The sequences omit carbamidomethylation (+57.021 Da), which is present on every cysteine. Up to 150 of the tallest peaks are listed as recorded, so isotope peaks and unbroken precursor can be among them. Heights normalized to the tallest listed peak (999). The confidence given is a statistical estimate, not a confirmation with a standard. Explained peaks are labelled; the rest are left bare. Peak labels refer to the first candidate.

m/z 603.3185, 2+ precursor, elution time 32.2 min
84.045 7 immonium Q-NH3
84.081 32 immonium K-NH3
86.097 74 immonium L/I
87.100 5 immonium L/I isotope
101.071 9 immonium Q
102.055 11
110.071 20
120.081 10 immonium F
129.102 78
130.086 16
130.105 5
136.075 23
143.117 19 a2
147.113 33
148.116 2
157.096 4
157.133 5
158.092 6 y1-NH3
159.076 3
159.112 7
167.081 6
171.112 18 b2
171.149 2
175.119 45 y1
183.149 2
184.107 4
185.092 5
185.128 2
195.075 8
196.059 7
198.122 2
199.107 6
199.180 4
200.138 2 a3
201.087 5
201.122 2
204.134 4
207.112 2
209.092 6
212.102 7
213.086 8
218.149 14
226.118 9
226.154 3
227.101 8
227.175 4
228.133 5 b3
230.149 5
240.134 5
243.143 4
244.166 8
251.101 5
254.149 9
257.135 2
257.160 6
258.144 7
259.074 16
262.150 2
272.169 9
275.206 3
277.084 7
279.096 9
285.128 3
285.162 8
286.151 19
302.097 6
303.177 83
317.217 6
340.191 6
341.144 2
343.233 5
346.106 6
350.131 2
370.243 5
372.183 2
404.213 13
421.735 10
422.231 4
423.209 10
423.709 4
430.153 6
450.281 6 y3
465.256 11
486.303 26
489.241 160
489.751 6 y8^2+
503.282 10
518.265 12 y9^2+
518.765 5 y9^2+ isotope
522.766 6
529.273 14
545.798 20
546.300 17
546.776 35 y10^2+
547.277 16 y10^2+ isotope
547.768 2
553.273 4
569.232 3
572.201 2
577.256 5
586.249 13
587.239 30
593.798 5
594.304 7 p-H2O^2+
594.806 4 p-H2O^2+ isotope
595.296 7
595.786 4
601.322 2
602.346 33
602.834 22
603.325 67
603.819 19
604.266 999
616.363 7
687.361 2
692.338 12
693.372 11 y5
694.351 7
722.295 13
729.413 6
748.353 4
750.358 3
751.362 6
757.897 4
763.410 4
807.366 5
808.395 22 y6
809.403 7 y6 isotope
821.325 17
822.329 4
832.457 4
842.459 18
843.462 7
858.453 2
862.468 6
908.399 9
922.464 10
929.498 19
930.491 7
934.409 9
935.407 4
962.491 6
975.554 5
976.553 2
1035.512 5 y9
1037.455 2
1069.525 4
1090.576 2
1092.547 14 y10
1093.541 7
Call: IGGGIDQDFKR (near certain)
Modified residues: none
Formula: C52H84N16O17
Calculated mass: 1204.6200 Da
Error: +2.0 ppm
Matched intensity: 14%
Bonds covered: 7 of 10
Protein: PDZ domain-containing protein (A0A7M7M7B9)
Protein's organism: Nasonia vitripennis
Order not fixed by the main ion series: G4-I5, Q7-D8, F9-K10
Likely co-fragmented peptide: EM(+15.99)SPELVADAK/2 at m/z 603.29, with y1 147.113, y2 218.149, b2 277.084, y4 404.213, y5 503.282, y6 616.363, y8 842.459, y9 929.498

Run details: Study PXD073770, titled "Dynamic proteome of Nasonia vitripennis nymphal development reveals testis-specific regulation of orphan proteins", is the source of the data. Derived from Nasonia vitripennis. The peptides result from digestion with trypsin. Instrument of acquisition: Q Exactive HF.